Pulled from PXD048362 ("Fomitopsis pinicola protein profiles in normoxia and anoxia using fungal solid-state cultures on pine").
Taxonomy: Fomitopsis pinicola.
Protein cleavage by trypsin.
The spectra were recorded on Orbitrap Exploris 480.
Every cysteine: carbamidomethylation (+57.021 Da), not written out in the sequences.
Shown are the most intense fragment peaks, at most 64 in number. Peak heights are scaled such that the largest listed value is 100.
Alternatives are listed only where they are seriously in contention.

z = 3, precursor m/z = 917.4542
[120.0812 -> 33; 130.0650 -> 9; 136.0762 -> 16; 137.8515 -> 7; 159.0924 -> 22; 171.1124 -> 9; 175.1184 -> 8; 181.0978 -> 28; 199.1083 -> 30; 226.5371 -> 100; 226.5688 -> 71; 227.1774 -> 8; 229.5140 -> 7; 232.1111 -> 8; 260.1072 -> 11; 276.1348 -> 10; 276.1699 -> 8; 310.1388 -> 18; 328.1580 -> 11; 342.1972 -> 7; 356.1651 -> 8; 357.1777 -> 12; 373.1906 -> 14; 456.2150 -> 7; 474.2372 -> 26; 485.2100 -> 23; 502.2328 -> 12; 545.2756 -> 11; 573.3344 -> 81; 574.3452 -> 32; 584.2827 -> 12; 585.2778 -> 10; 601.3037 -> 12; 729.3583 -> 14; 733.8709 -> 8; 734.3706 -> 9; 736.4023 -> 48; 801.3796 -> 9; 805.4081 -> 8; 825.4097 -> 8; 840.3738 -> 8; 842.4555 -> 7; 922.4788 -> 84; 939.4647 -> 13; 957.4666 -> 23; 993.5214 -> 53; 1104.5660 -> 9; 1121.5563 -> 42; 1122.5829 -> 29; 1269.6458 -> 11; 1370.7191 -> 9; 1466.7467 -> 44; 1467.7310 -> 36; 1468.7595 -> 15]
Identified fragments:
y(1) +R 175.1184
y(2) +T 276.1699
y(5) +PTV 573.3344
y(6) +Y 736.4023
y(7) +W 922.4788
y(8) +A 993.5214
y(9) +Q 1121.5563
y(12) +PTF 1466.7467
y(12)²⁺ 733.8709
b(2) +QM 260.1072
b(3) +I 373.1906
b(4) +E 502.2328
b(5) +V 601.3037
b(6) +Q 729.3583
b(7) +L 842.4555
b(8) +D 957.4666
y(9)-NH3 1104.5660
b(3)-NH3 356.1651
b(4)-NH3 485.2100
b(5)-NH3 584.2827
b(7)-NH3 825.4097
b(8)-H2O 939.4647
a(2) 232.1111
a(4) 474.2372
internal PT-CO 171.1124
internal PT-H2O 181.0978
internal PT 199.1083
internal FQ 276.1348
internal EVQ 357.1777
internal PTFQA 545.2756
imm. F 120.0812
imm. Y 136.0762
imm. W 159.0924
y(12)²⁺ 13C 734.3706
Candidates, best first:
* QMIEVQLDPTEPTFQAWYPTVTR (99%)
Calculated mass: 2749.3422 Da
Mass error: -0.5 ppm
Share of listed intensity explained: 65%
Cleavages seen: 15 of 22
Residues whose order the peaks leave open: Q1-M2, P9-E11, P12-F14, P19-V21